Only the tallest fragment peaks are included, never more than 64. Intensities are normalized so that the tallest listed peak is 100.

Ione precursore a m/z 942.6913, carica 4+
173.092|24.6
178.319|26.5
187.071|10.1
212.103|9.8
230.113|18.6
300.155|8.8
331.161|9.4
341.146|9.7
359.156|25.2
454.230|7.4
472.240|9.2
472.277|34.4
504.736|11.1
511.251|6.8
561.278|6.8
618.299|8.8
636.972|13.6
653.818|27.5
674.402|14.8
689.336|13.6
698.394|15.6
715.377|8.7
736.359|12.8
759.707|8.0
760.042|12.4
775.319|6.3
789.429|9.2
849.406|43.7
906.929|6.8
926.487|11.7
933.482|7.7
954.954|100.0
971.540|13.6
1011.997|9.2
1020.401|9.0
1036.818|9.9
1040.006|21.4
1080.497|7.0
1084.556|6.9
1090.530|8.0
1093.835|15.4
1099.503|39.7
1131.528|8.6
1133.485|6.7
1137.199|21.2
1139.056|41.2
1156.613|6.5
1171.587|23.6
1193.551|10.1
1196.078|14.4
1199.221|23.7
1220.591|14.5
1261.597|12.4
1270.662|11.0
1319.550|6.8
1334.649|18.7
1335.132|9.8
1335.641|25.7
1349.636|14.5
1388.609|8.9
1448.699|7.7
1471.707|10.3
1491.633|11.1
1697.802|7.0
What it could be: {"TAGELGMTNSHFMNPTGLPNPEHYSSAHDMAILAR": "99%"}
Error: +1.9 ppm
Bond coverage: 21 of 34
Order not shown by the fragments: T1-A2, T8-H11, G17-L18, P19-N20, P21-E22, S26-A27, M30-R35
Identified fragments: y17^2 at 954.954; y15^2 at 849.406; y21^2 at 1139.056; y24^2 13C at 1335.641; b4 at 359.156; b2 at 173.092; y33^3 at 1199.221; y11 at 1171.587; y19^2 at 1040.006; y31^3 at 1137.199; y12 at 1334.649; b3 at 230.113; y6 at 674.402; y22^2 at 1196.078; y17^3 at 636.972; y13^2 at 736.359; y21^3 13C at 760.042; y23^2 at 1261.597; y8 at 926.487; b14 at 1491.633; y13 at 1471.707; int. GE at 187.071; y28^3 at 1036.818; b3-H2O at 212.103; y24^2 at 1335.132; b4-H2O at 341.146; a4 at 331.161; y7 at 789.429; b5 at 472.240; int. GEL at 300.155; y21^3 at 759.707; y20^2 at 1090.530; b5-H2O at 454.230; y29^3 at 1080.497; y15 at 1697.802; y10 at 1084.556; b6-H2O at 511.251

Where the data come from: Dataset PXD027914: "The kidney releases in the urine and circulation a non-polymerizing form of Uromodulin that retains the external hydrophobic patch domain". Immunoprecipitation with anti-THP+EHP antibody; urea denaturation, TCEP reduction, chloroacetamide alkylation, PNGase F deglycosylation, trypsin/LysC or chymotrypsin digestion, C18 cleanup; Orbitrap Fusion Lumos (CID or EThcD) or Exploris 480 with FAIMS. The sample: organism: Homo sapiens; method: Orbitrap Fusion Lumos, trypsin digest, EThcD. The protease used was trypsin. Fragmentation mode: HCD.